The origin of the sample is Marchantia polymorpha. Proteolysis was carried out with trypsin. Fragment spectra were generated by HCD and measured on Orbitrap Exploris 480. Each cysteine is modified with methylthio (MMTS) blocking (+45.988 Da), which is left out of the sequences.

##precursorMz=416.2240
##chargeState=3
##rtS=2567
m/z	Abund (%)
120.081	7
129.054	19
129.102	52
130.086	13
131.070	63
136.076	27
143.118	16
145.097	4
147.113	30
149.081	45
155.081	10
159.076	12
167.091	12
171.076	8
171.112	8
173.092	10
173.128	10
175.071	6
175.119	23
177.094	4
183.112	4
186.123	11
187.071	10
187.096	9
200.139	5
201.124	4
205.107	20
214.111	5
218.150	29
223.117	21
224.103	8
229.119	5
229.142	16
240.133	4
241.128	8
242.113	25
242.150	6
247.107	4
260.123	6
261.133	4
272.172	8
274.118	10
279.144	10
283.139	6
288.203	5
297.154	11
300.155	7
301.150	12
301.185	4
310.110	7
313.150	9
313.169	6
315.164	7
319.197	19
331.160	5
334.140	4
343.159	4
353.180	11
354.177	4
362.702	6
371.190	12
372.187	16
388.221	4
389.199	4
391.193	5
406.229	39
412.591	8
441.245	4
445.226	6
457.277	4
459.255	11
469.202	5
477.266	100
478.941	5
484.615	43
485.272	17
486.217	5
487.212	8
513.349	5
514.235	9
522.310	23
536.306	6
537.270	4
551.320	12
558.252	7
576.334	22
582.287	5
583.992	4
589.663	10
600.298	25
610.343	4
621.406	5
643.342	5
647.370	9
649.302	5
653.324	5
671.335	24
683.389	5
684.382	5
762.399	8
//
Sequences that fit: {"GKDALDAVASTAK": "99%"}
Theoretical neutral mass: 1245.6565 Da; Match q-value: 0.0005; Stretches of unproven order: G1-K2
Annotation: y(1) = 147.113; y(2) = 218.150; y(3) = 319.197; y(4) = 406.229; y(5) = 477.266; y(6) = 576.334; y(7) = 647.370; y(8) = 762.399; b(2) = 186.123; b(3) = 301.150; b(4) = 372.187; b(5) = 485.272; b(6) = 600.298; b(7) = 671.335; y(1)-18 = 129.102; y(1)-17 = 130.086; y(2)-18 = 200.139; y(2)-17 = 201.124; y(3)-18 = 301.185; y(4)-18 = 388.221; y(4)-17 = 389.199; y(5)-18 = 459.255; b(3)-18 = 283.139; b(4)-18 = 354.177; b(6)-18 = 582.287; b(7)-18 = 653.324; a(5) = 457.277; a(7) = 643.342; int(AST-18) = 242.113; int(AVA) = 242.150; int(AST) = 260.123; int(DAL) = 300.155; int(KDA) = 315.164; int(ASTA) = 331.160; int(ALDA) = 371.190